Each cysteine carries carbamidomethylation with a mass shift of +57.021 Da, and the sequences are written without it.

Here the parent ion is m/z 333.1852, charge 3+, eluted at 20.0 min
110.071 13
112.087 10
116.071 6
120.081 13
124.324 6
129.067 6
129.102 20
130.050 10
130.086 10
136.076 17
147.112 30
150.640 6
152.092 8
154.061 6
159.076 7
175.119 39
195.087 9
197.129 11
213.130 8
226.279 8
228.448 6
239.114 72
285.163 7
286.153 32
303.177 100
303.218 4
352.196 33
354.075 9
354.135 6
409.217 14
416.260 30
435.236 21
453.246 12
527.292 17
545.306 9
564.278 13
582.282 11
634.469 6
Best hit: THLTELQR
Confidence: secure, 99%
Modifications: none; Elemental formula: C42H72N14O14; Theoretical neutral mass: 996.5352 Da; Precursor mass error: -1.5 ppm; Intensity explained: 66%; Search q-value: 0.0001; Order not fixed by the main ion series: T1-H2
Labelled peaks:
  175.119 y1 +R
  303.177 y2 +Q
  152.092 y2++
  416.260 y3 +L
  545.306 y4 +E
  239.114 b2 +TH
  352.196 b3 +L
  453.246 b4 +T
  582.282 b5 +E
  285.163 y2-H2O
  286.153 y2-NH3
  527.292 y4-H2O
  435.236 b4-H2O
  564.278 b5-H2O
  110.071 Imm-H
  112.087 Imm-R-NH3

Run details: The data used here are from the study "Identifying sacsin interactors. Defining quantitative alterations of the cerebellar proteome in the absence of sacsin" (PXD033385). The study covers Homo sapiens and Mus musculus. The sample: strain: C57BL/6; material: cerebellum; genotype: Sacs knockout; extract: whole tissue lysate (8 M urea); method: Orbitrap Exploris 480. Peptides were produced with trypsin as the protease. These are HCD spectra.